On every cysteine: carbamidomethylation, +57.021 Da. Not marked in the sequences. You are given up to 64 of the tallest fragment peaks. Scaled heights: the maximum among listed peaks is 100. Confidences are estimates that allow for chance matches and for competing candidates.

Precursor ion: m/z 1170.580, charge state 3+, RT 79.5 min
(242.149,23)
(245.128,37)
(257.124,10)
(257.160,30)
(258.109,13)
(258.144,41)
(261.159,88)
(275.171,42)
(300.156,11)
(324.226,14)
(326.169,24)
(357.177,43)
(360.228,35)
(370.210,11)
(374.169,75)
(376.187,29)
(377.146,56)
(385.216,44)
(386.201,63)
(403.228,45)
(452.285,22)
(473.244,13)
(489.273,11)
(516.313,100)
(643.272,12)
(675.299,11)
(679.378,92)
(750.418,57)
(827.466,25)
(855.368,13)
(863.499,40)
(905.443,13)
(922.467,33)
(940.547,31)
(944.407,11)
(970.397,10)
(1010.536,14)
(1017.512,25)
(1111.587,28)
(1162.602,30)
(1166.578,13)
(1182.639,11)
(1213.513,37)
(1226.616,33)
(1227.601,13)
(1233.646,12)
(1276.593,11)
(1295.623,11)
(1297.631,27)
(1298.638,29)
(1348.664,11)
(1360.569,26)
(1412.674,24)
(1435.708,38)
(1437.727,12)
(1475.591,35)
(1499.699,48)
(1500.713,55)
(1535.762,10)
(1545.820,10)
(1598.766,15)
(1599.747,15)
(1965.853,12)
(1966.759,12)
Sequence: LFVEQPLLQNSGPDPFEVSDADTM(+15.99)LAYLQQK (secure)
PTMs: oxidation on M24; Molecular formula: C157H241N37O52S; Calculated mass: 3508.7072 Da; Bonds covered: 19 of 30; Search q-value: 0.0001; Protein's organism: Phaeodactylum tricornutum; Neutral mass: 3508.718 Da
Interpreted peaks:
242.149  internal LQ
245.128  internal PF
257.124  internal QQ
257.160  y2-H2O
258.109  internal EQ
258.144  y2-NH3
261.159  b2
275.171  y2
324.226  internal PLL
357.177  internal VEQ
360.228  b3
370.210  internal LQQ
374.169  internal PFE
376.187  internal FVE
386.201  y3-NH3
403.228  y3
452.285  internal QPLL
489.273  b4
516.313  y4
675.299  internal PFEVSD
679.378  y5
750.418  y6
827.466  b7
863.499  y7
940.547  b8
1010.536  y8
1111.587  y9
1162.602  y10-CH4SO
1182.639  b10
1226.616  y10
1233.646  y11-CH4SO
1276.593  y23-H2O^2
1297.631  y11
1298.638  y11 M+1
1348.664  y12-CH4SO
1412.674  y12
1435.708  y13-CH4SO
1499.699  y13
1500.713  y13 M+1
1598.766  y14

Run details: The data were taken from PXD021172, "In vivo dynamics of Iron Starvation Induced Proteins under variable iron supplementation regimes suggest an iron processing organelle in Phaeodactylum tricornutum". Sample source (organism): Phaeodactylum tricornutum. Recorded for this sample: material: cells. Cleavage enzyme: trypsin. Spectrometer: Q Exactive Plus.